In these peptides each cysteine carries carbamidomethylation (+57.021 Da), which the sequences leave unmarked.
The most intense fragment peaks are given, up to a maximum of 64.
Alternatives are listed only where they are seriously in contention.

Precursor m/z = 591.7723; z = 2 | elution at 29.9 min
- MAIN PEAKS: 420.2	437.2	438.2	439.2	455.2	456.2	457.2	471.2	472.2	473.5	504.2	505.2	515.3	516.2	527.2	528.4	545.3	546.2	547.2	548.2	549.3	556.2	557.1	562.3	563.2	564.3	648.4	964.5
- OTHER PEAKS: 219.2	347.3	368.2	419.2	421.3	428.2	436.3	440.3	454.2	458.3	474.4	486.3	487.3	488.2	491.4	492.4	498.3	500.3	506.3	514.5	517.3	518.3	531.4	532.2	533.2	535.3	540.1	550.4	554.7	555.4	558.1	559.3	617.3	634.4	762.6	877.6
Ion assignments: 549.3 y5, 964.5 y9, 556.2 y10++, 648.4 y6, 550.4 y5 13C, 617.3 b6-NH3, 634.4 b6, 762.6 y7, 347.3 y3, 535.3 b5, 877.6 y8, 219.2 b2
Plausible peptides:
- AFSDNVSDATR - 0.99
Modifications: none
Molecular formula: C48H75N15O20
Precursor error: -1.0 ppm
Explained intensity: 22%
Species: Trypanosoma cruzi

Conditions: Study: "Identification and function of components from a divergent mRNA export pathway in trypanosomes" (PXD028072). Species: Trypanosoma cruzi Dm28c. Proteolysis: trypsin. Instrument: LTQ Orbitrap XL ETD. Expect fragment mass errors of up to 0.5 m/z.